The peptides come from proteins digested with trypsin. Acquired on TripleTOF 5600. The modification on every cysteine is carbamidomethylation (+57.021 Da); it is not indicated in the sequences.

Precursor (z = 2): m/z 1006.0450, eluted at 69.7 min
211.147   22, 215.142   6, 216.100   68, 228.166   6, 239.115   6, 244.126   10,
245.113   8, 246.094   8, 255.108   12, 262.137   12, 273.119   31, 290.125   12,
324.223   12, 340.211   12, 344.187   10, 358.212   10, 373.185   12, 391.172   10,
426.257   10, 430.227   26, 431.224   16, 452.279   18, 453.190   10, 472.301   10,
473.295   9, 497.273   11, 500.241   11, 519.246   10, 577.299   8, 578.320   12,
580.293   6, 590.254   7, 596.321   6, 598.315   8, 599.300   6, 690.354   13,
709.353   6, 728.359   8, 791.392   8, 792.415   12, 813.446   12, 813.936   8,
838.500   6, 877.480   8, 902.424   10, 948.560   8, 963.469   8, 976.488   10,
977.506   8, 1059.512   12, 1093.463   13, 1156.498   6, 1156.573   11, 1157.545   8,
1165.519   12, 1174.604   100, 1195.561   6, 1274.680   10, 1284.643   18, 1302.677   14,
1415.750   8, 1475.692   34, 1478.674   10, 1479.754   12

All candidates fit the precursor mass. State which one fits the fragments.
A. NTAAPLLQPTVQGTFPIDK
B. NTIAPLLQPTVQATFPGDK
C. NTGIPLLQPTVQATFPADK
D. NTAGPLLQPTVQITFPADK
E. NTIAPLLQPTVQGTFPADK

C = NTGIPLLQPTVQATFPADK. Matched b and y ion counts: 2 for A, 4 for B, 9 for C, 4 for D and 6 for E.

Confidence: very high, 99%
Fragment matches: y2+ 262.137, y4+ 430.227, y5+ 577.299, y11+ 1174.604, y12+ 1302.677, y13+ 1415.750, y15++ 813.446, b2+ 216.100, b3+ 273.119, y2-H2O+ 244.126, y2-NH3+ 245.113, y12-H2O+ 1284.643, b3-H2O+ 255.108, b6-H2O+ 578.320, int PTVQA 497.273, int PTVQAT 598.315